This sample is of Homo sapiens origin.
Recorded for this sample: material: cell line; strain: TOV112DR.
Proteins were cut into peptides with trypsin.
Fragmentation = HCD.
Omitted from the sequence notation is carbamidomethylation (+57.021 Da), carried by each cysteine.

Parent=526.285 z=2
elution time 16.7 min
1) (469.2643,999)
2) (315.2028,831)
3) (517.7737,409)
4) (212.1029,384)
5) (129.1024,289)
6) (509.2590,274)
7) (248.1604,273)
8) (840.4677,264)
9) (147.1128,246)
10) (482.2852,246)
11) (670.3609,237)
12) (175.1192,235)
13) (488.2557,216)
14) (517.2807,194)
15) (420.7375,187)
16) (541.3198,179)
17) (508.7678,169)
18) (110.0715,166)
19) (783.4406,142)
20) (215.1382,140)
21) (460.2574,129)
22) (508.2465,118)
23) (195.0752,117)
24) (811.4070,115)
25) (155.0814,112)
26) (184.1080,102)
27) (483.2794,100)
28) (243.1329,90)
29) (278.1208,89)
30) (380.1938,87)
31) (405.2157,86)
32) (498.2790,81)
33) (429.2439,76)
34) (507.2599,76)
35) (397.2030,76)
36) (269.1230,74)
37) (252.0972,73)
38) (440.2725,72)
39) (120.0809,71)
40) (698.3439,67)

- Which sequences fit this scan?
  NPGLETHRK
Confidence: very high, 99%

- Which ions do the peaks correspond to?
  110.0715 [imm. H]; 129.1024 [y1-H2O]; 147.1128 [y1]; 155.0814 [int(PG)]; 184.1080 [a2]; 195.0752 [b2-NH3]; 212.1029 [b2]; 215.1382 [int(LE-CO)]; 243.1329 [int(LE)]; 252.0972 [b3-NH3]; 269.1230 [b3]; 420.7375 [y7 2+]; 440.2725 [y3]; 460.2574 [y8-H2O 2+]; 469.2643 [y8 2+]; 517.2807 [precursor-H2O 2+]; 517.7737 [precursor-NH3 2+]; 541.3198 [y4]; 670.3609 [y5]; 783.4406 [y6]; 840.4677 [y7]

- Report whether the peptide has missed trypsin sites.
  n = 1; after R8.

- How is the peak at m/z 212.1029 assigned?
  m/z 212.1029, ion b2, the first 2 residues (NP), charge 1+.

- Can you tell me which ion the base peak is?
  The ion at m/z 469.2643 is y8 2+, corresponding to the last 8 residues (PGLETHRK), charge 2+.

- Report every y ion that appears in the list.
  y1, y3, y4, y5, y6, y7 and y8.